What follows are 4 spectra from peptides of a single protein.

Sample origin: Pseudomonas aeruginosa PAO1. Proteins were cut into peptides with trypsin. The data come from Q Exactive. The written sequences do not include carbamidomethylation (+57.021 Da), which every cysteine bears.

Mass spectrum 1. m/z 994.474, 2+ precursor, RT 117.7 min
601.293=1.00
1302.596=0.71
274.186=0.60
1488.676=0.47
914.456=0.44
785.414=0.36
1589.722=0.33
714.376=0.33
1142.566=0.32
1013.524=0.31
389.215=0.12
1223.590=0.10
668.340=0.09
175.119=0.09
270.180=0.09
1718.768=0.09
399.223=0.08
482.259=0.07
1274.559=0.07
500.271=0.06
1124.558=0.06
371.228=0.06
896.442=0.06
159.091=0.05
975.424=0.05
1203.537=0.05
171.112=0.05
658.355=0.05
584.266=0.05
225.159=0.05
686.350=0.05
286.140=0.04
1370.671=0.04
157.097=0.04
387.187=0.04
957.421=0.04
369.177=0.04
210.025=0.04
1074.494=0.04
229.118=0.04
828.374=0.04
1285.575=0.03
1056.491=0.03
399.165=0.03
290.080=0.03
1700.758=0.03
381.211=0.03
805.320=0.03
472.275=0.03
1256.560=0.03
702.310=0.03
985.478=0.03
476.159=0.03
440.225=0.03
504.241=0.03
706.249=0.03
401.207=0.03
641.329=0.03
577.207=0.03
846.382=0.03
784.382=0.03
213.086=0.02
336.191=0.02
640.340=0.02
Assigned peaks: y5 at 601.293 | y11 at 1302.596 | y2 at 274.186 | y12 at 1488.676 | y8 at 914.456 | y7 at 785.414 | y13 at 1589.722 | y6 at 714.376 | y10 at 1142.566 | y9 at 1013.524 | y3 at 389.215 | b6-18 at 668.340 | y1 at 175.119 | b3 at 270.180 | y14 at 1718.768 | b4 at 399.223 | b5-18 at 482.259 | b11 at 1274.559 | b5 at 500.271 | y10-18 at 1124.558 | a4 at 371.228 | y8-18 at 896.442 | immonium W at 159.091 | b8 at 975.424 | b10 at 1203.537 | b2 at 171.112 | a6 at 658.355 | y5-17 at 584.266 | b6 at 686.350 | int GVE at 286.140 | int GV at 157.097 | int GVET at 387.187 | b9 at 1074.494 | int VE at 229.118 | b7-18 at 828.374 | y11-17 at 1285.575 | int CE at 290.080 | y14-18 at 1700.758 | b4-18 at 381.211 | a5 at 472.275 | b11-18 at 1256.560 | int WCE at 476.159 | y4 at 504.241 | int ETWC at 577.207 | b7 at 846.382 | int PD at 213.086
Peptide: LGVETWCEVEALPDDVR
How sure: secure, 99%
Other candidates: nothing close

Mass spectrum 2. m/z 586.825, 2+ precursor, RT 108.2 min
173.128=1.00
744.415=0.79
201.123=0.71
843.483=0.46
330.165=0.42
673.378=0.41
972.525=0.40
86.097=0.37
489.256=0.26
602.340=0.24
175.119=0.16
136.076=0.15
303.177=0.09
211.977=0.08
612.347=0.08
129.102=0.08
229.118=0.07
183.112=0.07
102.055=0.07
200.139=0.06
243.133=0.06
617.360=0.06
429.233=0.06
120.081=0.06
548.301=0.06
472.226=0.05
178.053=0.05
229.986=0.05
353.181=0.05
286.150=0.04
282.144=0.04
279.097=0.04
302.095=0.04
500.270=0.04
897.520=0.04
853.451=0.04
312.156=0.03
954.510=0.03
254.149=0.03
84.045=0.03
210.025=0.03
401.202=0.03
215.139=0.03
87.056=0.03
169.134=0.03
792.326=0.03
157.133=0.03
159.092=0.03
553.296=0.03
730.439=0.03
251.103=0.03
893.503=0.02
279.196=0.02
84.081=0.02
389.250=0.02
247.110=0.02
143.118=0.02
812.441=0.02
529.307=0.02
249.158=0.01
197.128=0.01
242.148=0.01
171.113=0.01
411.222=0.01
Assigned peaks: a2 at 173.128 | y6 at 744.415 | b2 at 201.123 | y7 at 843.483 | b3 at 330.165 | y5 at 673.378 | y8 at 972.525 | immonium L/I at 86.097 | y3 at 489.256 | y4 at 602.340 | y1 at 175.119 | y2 at 303.177 | int EV at 229.118 | b2-18 at 183.112 | immonium E at 102.055 | int LE at 243.133 | b4 at 429.233 | y3-17 at 472.226 | y2-17 at 286.150 | b5 at 500.270 | b3-18 at 312.156 | y8-18 at 954.510 | immonium E-18 at 84.045 | int LE-28 at 215.139 | immonium W at 159.092 | b6-18 at 553.296 | int VA-28 at 143.118 | int VAA at 242.148 | int VA at 171.113 | b4-18 at 411.222
Peptide: SLEVAALWQR
How sure: secure, 99%
Other candidates: nothing close

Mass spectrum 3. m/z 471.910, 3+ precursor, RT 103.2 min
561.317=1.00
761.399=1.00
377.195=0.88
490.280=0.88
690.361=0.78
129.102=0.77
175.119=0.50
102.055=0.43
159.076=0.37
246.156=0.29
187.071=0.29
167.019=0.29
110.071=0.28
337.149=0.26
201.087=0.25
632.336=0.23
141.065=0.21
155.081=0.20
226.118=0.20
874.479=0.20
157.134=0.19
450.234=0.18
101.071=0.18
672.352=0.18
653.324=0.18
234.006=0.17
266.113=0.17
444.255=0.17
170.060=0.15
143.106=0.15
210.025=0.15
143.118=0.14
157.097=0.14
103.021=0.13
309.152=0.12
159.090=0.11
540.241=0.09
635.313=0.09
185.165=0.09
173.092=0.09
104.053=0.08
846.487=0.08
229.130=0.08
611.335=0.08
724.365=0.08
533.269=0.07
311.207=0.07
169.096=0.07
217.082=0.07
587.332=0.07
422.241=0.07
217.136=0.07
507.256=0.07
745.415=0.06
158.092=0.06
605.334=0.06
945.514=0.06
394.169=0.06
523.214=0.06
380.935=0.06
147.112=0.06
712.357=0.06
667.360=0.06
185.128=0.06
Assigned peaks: y5 at 561.317 | y7 at 761.399 | y3 at 377.195 | y4 at 490.280 | y6 at 690.361 | y1 at 175.119 | immonium E at 102.055 | a2 at 159.076 | y2 at 246.156 | b2 at 187.071 | int AE at 201.087 | int GP at 155.081 | int GPA at 226.118 | y8 at 874.479 | int AL-28 at 157.134 | immonium Q at 101.071 | y6-18 at 672.352 | b7 at 653.324 | b6 at 540.241 | b7-18 at 635.313 | int AE-28 at 173.092 | immonium M at 104.053 | y2-17 at 229.130 | b8 at 724.365 | int PA at 169.096 | y1-17 at 158.092 | y9 at 945.514 | b6-17 at 523.214 | int AL at 185.128
Peptide: GEQGPALAEALMAR
How sure: secure, 99%
Other candidates: nothing close

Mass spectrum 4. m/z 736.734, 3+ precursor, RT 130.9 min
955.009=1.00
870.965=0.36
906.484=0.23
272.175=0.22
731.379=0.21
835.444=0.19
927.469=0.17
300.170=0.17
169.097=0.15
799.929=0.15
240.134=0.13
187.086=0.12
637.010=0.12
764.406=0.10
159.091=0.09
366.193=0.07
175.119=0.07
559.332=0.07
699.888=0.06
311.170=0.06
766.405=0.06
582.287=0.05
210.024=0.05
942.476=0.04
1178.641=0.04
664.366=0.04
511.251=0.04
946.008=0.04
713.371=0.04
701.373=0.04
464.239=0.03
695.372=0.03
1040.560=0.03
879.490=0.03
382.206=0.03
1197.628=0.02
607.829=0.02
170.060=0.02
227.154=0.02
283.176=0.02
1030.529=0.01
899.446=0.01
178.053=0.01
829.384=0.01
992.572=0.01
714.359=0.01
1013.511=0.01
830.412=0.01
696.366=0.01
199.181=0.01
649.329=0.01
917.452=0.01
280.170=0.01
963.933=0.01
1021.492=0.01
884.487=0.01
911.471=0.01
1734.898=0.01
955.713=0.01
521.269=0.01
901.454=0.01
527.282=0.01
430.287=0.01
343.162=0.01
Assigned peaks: y19^2 at 955.009 | y17^2 at 870.965 | y18^2 at 906.484 | a2 at 272.175 | y6 at 731.379 | y16^2 at 835.444 | b2 at 300.170 | int PA at 169.097 | y15^2 at 799.929 | int PAA at 240.134 | y19^3 at 637.010 | y14^2 at 764.406 | immonium W at 159.091 | y6^2 at 366.193 | y1 at 175.119 | y4 at 559.332 | y13^2 at 699.888 | int PAAA at 311.170 | y12^2 at 664.366 | int PAAAAE at 511.251 | y19-18^2 at 946.008 | y6-18 at 713.371 | int PAAAA at 382.206 | y11-17 at 1197.628 | y11^2 at 607.829 | y9 at 1030.529 | y7-17 at 829.384 | y6-17 at 714.359 | y9-17 at 1013.511 | y8 at 917.452 | y4^2 at 280.170 | y3 at 430.287 | int AAAE at 343.162
Peptide: LWPAAAAEALALLADGDEVRR
How sure: secure, 99%
Other candidates: nothing close
Likely interfering peptide: LLDEATLADILLPENMIAPR [z=3] - y6 at 701.373 | y8 at 927.469 | b9 at 942.476 | y9 at 1040.560

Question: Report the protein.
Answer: Pyochelin biosynthetic protein PchG (pchG, Q9HWG5).

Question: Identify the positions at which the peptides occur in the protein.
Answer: LGVETWCEVEALPDDVR (48-64), GEQGPALAEALMAR (76-89), LWPAAAAEALALLADGDEVRR (287-307), SLEVAALWQR (312-321).

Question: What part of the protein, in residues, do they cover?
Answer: That is 62 of 349 residues, so 18%.